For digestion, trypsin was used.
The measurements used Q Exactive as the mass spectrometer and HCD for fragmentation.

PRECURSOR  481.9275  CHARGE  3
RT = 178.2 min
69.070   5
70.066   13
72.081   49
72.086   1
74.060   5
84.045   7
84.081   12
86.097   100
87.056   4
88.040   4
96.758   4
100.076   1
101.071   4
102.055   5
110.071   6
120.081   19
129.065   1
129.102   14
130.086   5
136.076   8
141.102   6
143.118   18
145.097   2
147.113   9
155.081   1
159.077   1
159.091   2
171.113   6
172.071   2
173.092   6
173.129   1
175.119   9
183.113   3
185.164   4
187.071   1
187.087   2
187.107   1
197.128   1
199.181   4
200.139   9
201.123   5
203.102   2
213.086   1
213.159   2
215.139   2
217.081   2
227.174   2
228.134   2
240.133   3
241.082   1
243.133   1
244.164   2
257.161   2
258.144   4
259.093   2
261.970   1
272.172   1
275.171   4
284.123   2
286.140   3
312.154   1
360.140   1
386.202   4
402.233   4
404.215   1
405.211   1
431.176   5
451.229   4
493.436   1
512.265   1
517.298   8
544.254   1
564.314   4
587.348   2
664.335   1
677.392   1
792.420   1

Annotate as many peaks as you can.
147.113	y1
74.060	y1²⁺
275.171	y2
404.215	y3
517.298	y4
173.092	b2
431.176	b4
129.102	y1-H2O
130.086	y1-NH3
257.161	y2-H2O
258.144	y2-NH3
386.202	y3-H2O
155.081	b2-H2O
284.123	b3-H2O
145.097	a2
172.071	int. GN
185.164	int. IV-CO
199.181	int. II-CO
200.139	int. NI-CO
213.159	int. IV
215.139	int. EI-CO
227.174	int. II
228.134	int. NI
241.082	int. EE-H2O
243.133	int. EI
259.093	int. EE
360.140	int. TEE
72.081	imm V
84.045	imm E-H2O
84.081	imm K-NH3
86.097	imm L/I
87.056	imm N
101.071	imm Q
102.055	imm E

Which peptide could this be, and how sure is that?
ATEEIVGNIIEQK (firm)

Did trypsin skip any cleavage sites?
No missed cleavages.